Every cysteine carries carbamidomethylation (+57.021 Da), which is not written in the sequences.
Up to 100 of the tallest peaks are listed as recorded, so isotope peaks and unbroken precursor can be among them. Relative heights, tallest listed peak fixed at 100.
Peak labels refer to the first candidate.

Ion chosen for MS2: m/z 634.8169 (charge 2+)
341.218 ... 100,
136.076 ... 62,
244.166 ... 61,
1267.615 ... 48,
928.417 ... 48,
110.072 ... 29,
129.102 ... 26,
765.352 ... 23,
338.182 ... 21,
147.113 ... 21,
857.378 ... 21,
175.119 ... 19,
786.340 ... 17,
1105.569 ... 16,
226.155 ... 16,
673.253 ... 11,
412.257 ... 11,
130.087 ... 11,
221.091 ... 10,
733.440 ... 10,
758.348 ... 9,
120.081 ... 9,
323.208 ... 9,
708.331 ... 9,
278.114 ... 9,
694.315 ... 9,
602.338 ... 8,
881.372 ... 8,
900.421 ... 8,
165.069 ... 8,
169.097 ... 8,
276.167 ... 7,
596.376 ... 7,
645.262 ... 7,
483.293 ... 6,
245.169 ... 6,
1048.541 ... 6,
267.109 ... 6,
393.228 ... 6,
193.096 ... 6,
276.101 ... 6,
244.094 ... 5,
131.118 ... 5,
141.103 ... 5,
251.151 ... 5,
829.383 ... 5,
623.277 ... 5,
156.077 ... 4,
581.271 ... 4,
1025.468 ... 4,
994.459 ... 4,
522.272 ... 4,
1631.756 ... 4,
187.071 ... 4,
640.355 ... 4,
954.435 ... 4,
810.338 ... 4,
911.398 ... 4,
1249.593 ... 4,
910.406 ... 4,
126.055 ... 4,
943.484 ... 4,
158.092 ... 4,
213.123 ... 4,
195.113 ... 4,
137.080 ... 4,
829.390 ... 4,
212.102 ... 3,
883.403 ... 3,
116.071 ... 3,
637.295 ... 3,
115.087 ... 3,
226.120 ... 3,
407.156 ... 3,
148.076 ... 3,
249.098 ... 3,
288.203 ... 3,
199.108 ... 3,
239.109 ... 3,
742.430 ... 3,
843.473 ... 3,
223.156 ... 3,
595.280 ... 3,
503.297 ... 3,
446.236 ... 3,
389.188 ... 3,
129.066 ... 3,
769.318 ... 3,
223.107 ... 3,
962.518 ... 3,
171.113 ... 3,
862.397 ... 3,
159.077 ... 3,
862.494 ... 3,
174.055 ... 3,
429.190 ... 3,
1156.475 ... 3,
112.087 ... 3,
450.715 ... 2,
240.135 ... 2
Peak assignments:
147.113,y1 +K
244.166,y2 +P
341.218,y3 +P
412.257,y4 +A
483.293,y5 +A
596.376,y6 +L
733.440,y7 +H
1048.541,y10 +GEE
1105.569,y11 +G
221.091,b2 +YG
278.114,b3 +G
407.156,b4 +E
673.253,b6 +EH
786.340,b7 +L
857.378,b8 +A
429.190,b8^2
928.417,b9 +A
1025.468,b10 +P
129.102,y1-H2O
130.087,y1-NH3
226.155,y2-H2O
323.208,y3-H2O
910.406,b9-H2O
193.096,a2
645.262,a6
758.348,a7
829.383,a8
900.421,a9
141.103,int. AP-CO
159.077,int. GE-CO
169.097,int. AP
187.071,int. GE
195.113,int. PP
223.156,int. HL-CO
240.135,int. AAP
244.094,int. GGE
249.098,int. EH-H2O
251.151,int. HL
267.109,int. EH
393.228,int. HLAA
110.072,immonium H
136.076,immonium Y
137.080,immonium Y iso1
245.169,y2 iso1
Shortlist:
  YGGEEHLAAPPK - firm
Formula: C57H85N15O18 | Theoretical neutral mass: 1267.6197 Da | Mass error: -0.4 ppm | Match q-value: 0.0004 | Protein match: Pre-mRNA-splicing factor SLU7 (LOC118276427, A0A2H1WRM1) | Residues: 349-360 | Organism: Spodoptera frugiperda | Neutral mass: 1267.619 Da | Order not shown by the fragments: none

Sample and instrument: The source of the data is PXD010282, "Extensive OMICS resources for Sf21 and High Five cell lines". Species listed for the study: Spodoptera frugiperda and Trichoplusia ni. Sample conditions: strain: Sf21; material: cells; extract: tryptic peptides, high pH reversed-phase prefractionated; method: MaxQuant Andromeda peak list, HCD FTMS. Digested with trypsin. Fragment m/z values are singly charged equivalents where a charge could be assigned, and as recorded otherwise.